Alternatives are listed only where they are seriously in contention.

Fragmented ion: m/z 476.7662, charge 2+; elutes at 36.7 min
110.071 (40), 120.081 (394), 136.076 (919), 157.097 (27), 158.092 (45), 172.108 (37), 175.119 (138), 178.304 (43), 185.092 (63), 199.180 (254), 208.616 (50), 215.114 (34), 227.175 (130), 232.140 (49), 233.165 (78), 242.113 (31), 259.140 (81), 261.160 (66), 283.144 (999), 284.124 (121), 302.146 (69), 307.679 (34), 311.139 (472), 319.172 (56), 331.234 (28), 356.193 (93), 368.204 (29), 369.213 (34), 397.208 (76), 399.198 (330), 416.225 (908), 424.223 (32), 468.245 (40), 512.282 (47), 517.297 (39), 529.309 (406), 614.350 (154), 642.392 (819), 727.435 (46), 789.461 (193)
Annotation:
175.119 y1 +R
232.140 y2 +G
319.172 y3 +S
416.225 y4 +P
208.616 y4^2+
529.309 y5 +L
642.392 y6 +L
789.461 y7 +F
311.139 b2 +YF
424.223 b3 +L
158.092 y1-17
215.114 y2-17
302.146 y3-17
399.198 y4-17
512.282 y5-17
283.144 a2
157.097 int PS-28
185.092 int PS
199.180 int LL-28
227.175 int LL
233.165 int FL-28
242.113 int PSG
261.160 int FL
120.081 imm F
136.076 imm Y
Plausible peptides:
- YFLLPSGR, confident, 99%
PTMs: none
Elemental formula: C46H69N11O11
Theoretical neutral mass: 951.5178 Da
Mass error: +0.0 ppm
Share of listed intensity explained: 88%
Backbone bonds with an ion: 7 of 7
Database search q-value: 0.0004
Species: Scylla paramamosain
Order not shown by the fragments: none

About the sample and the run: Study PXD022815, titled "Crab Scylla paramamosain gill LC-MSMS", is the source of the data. Organism of origin: Scylla paramamosain. The proteins had been digested by trypsin. Instrument used: Orbitrap Fusion Lumos. Fragmentation used: HCD.